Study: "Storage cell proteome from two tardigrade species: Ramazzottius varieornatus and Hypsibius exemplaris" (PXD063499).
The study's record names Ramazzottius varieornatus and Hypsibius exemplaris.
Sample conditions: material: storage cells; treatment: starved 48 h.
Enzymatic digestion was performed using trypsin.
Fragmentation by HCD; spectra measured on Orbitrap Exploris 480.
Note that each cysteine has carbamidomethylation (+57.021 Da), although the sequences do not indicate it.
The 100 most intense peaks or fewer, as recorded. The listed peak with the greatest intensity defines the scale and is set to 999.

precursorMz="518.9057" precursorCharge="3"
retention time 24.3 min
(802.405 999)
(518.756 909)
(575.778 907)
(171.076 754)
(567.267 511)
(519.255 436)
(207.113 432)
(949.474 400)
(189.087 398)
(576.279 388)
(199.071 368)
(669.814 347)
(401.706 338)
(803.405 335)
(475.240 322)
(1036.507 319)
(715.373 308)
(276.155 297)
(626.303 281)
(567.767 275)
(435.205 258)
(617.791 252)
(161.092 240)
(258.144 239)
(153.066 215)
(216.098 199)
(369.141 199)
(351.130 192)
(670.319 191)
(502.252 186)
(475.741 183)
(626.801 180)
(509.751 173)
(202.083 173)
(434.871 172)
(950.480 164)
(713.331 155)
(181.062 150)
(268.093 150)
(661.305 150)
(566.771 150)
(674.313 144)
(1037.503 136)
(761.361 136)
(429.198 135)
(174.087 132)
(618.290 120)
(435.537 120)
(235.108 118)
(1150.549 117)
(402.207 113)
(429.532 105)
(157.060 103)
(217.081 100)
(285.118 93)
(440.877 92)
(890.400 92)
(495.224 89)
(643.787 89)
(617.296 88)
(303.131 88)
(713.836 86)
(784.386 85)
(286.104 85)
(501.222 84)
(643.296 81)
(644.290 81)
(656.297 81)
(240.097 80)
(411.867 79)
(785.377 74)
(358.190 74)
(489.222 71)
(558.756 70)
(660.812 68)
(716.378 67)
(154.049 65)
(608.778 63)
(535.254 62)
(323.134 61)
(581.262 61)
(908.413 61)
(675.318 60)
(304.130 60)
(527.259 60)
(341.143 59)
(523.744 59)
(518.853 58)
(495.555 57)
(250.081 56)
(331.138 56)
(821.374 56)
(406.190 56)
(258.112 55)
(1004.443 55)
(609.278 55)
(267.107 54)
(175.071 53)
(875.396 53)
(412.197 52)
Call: ESSTNSFSGRPEEK
ID confidence: 99%
Mods: none; Molecular formula: C63H99N19O27; Calculated mass: 1553.6958 Da; Intensity explained: 63%; Cleavages seen: 10 of 13; Protein: Uncharacterized protein (RvY_01002-1, A0A1D1UES0); Species: Ramazzottius varieornatus; Residues the ladder does not order: G9-R10, P11-E12, E13-K14
Fragment assignments: 157.060 int. SS-H2O | 174.087 int. NS-CO | 175.071 int. SS | 189.087 a2+ | 199.071 b2-H2O+ | 202.083 int. NS | 207.113 int. SF-CO | 216.098 int. TN | 217.081 b2+ | 235.108 int. SF | 258.144 y2-H2O+ | 276.155 y2+ | 285.118 int. STN-H2O | 286.104 b3-H2O+ | 303.131 int. STN | 358.190 y6++ | 401.706 y7++ | 402.207 y7++ M+1 | 475.240 y8++ | 475.741 y8++ M+1 | 502.252 y4+ | 509.751 y9-H2O++ | 566.771 y10-H2O++ | 567.267 y10-NH3++ | 567.767 y10-NH3++ M+1 | 575.778 y10++ | 576.279 y10++ M+1 | 617.296 y11-H2O++ | 617.791 y11-NH3++ | 618.290 y11-NH3++ M+1 | 626.303 y11++ | 626.801 y11++ M+1 | 660.812 y12-H2O++ | 661.305 y12-NH3++ | 669.814 y12++ | 670.319 y12++ M+1 | 713.331 y13++ | 713.836 y13++ M+1 | 715.373 y6+ | 716.378 y6+ M+1 | 785.377 y7-NH3+ | 802.405 y7+ | 803.405 y7+ M+1 | 949.474 y8+ | 950.480 y8+ M+1 | 1036.507 y9+ | 1037.503 y9+ M+1 | 1150.549 y10+